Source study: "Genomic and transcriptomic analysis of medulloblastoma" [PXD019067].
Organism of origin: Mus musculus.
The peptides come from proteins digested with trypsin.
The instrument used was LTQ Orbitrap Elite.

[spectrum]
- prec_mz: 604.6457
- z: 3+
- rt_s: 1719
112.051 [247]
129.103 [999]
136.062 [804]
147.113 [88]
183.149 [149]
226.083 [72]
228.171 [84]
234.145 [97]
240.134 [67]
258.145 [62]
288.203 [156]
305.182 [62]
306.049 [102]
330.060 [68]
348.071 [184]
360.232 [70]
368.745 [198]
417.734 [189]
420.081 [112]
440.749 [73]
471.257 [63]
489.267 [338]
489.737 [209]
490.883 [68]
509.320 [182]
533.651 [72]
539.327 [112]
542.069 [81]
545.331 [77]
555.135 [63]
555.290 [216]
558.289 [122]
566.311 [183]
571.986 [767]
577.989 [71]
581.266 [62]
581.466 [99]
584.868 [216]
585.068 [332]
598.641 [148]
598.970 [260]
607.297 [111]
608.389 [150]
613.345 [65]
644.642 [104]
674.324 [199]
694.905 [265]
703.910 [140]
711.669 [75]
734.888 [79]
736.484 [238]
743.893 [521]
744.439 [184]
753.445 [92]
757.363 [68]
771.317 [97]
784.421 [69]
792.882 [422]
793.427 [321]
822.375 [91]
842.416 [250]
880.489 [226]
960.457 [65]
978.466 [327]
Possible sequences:
1. AGPGPAVAAAAAGGS(ph)LVPAAR, probability 45%
Measured neutral mass: 1810.915 Da
Marked peaks: 440.749 [y10-H3PO4++], 489.737 [y10++], 571.986 [p-H3PO4+++], 598.641 [p-H2O+++], 598.970 [p-NH3+++], 842.416 [y19++], 880.489 [y10-H3PO4], 960.457 [y10-H2O], 978.466 [y10]